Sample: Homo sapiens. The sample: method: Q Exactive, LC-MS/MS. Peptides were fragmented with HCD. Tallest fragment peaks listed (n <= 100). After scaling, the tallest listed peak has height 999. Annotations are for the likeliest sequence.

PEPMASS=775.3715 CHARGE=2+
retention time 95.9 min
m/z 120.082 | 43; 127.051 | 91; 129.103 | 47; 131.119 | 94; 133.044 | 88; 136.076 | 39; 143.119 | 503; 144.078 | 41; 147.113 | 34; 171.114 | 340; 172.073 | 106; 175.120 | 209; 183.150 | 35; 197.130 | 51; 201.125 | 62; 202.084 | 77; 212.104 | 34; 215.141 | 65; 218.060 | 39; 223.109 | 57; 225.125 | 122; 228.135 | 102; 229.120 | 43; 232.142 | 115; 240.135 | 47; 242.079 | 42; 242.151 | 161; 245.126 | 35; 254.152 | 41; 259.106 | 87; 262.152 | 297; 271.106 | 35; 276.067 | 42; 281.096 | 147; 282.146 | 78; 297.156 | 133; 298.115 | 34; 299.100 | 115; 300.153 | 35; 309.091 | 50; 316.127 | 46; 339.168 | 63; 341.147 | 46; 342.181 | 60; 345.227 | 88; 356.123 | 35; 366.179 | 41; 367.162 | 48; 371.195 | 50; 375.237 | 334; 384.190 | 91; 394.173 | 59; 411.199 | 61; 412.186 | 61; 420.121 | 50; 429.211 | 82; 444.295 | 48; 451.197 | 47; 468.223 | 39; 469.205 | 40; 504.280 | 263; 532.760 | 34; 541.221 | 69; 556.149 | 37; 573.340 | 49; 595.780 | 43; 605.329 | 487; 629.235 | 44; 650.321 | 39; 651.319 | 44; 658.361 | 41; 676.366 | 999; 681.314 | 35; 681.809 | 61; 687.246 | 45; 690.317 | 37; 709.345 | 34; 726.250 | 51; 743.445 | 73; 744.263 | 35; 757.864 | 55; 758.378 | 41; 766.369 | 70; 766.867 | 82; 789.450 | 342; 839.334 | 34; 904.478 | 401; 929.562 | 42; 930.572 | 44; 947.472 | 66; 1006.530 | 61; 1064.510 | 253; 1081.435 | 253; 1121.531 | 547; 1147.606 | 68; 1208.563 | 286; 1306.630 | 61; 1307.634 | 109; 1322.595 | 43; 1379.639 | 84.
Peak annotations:
175.12	y1 +R
262.15	y2 +S
375.24	y3 +L
504.28	y4 +E
605.33	y5 +T
676.37	y6 +A
789.45	y7 +I
904.48	y8 +D
1064.51	y9 +C[Carbamidomethyl]
532.76	y9++
1121.53	y10 +G
1208.56	y11 +S
1379.64	y13 +GN
690.32	y13++
171.11	b2 +GL
228.14	b3 +G
342.18	b4 +N
429.21	b5 +S
245.13	y2-NH3
658.36	y6-H2O
595.78	y11-H2O++
681.31	y13-H2O++
681.81	y13-NH3++
411.20	b5-H2O
412.19	b5-NH3
468.22	b6-H2O
469.21	b6-NH3
629.24	b7-NH3
744.26	b8-NH3
143.12	a2
766.37	precursor-H2O++
144.08	int(GN-CO)
172.07	int(GN)
201.13	int(LS)
202.08	int(NS)
218.06	int(GC[Carbamidomethyl])
229.12	int(DI)
259.11	int(GNS)
276.07	int(C[Carbamidomethyl]D)
316.13	int(GNSG)
420.12	int(SGC[Carbamidomethyl]D)
133.04	imm C(cam)
766.87	precursor-H2O++ isotope
What it could be:
1. GLGNSGC[Carbamidomethyl]DIATELSR: very high
PTMs: carbamidomethylation on C7
Chemical formula: C61H104N20O25S
Calculated monoisotopic mass: 1548.7202 Da
Precursor error: +5.3 ppm
Matched intensity: 65%
Backbone bonds with an ion: 13 of 14
From protein: Flavin-containing monooxygenase 3 (FMO3, P31513)
Protein's organism: Homo sapiens